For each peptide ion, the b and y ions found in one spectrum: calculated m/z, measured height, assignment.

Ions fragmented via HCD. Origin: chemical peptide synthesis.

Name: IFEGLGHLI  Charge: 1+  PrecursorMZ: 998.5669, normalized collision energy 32
261.160  9 b2
382.245  42 y3
439.266  29 y4
447.224  14 b4
552.350  5 y5
609.372  26 y6
617.329  10 b6
738.414  12 y7
754.388  100 b7
867.472  60 b8
885.483  16 y8

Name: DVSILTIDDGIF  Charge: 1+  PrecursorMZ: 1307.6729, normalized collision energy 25
302.135  26 b3
415.219  70 b4
528.303  90 b5
566.246  12 y5
629.350  100 b6
679.330  20 y6
742.435  36 b7
780.377  42 y7
857.461  22 b8
893.461  30 y8
972.488  14 b9
1029.510  98 b10
1142.594  58 b11

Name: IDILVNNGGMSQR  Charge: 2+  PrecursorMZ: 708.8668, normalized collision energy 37
175.119  21 y1
229.118  54 b2
303.178  5 y2
342.202  61 b3
390.210  8 y3
455.286  6 b4
521.250  4 y4
578.271  7 y5
635.293  24 y6
749.336  25 y7
863.379  100 y8
962.447  77 y9
1075.531  36 y10
1188.615  5 y11
1303.642  4 y12